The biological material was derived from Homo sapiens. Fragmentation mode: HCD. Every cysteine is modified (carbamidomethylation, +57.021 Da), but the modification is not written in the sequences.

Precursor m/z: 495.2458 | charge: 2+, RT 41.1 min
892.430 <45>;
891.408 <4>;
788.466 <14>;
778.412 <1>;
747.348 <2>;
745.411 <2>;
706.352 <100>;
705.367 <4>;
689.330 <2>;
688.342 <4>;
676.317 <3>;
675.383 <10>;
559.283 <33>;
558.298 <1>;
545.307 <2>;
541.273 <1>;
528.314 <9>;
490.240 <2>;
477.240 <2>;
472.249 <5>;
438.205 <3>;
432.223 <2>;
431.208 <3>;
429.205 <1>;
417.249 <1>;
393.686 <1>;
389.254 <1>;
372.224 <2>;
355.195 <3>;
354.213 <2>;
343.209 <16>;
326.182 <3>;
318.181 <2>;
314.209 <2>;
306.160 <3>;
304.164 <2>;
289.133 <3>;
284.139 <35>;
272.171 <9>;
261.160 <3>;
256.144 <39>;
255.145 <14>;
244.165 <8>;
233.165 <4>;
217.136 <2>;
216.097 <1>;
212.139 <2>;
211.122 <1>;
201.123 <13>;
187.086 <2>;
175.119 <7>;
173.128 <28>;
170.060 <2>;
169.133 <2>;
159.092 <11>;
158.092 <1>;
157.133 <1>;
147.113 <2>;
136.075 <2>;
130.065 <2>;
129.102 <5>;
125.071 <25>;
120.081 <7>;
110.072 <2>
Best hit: PWFSQ[Deamidated]APR, probability 99%
Modified residues: deamidation on Q5 | Formula: C47H64N12O12 | Precursor mass error: +0.4 ppm | Explained intensity: 64% | From protein: E3 ubiquitin-protein ligase ZNRF4 (ZNRF4, Q8WWF5) | Protein positions: 338-345 | Neutral mass: 988.477 Da | Order not fixed by the main ion series: none
Peak identities:
892.430 <45> y7;
891.408 <4> n/a;
788.466 <14> n/a;
778.412 <1> n/a;
747.348 <2> n/a;
745.411 <2> n/a;
706.352 <100> y6;
705.367 <4> n/a;
689.330 <2> y6-NH3;
688.342 <4> y6-H2O;
676.317 <3> n/a;
675.383 <10> n/a;
559.283 <33> y5;
558.298 <1> n/a;
545.307 <2> n/a;
541.273 <1> y5-H2O;
528.314 <9> n/a;
490.240 <2> n/a;
477.240 <2> n/a;
472.249 <5> y4;
438.205 <3> y7-NH3^2;
432.223 <2> n/a;
431.208 <3> b3;
429.205 <1> n/a;
417.249 <1> n/a;
393.686 <1> n/a;
389.254 <1> n/a;
372.224 <2> n/a;
355.195 <3> n/a;
354.213 <2> n/a;
343.209 <16> y3;
326.182 <3> y3-NH3;
318.181 <2> n/a;
314.209 <2> n/a;
306.160 <3> n/a;
304.164 <2> n/a;
289.133 <3> n/a;
284.139 <35> b2;
272.171 <9> y2;
261.160 <3> n/a;
256.144 <39> a2;
255.145 <14> y2-NH3;
244.165 <8> n/a;
233.165 <4> n/a;
217.136 <2> n/a;
216.097 <1> n/a;
212.139 <2> n/a;
211.122 <1> n/a;
201.123 <13> n/a;
187.086 <2> n/a;
175.119 <7> y1;
173.128 <28> n/a;
170.060 <2> n/a;
169.133 <2> n/a;
159.092 <11> imm. W;
158.092 <1> y1-NH3;
157.133 <1> n/a;
147.113 <2> n/a;
136.075 <2> n/a;
130.065 <2> n/a;
129.102 <5> n/a;
125.071 <25> n/a;
120.081 <7> imm. F;
110.072 <2> n/a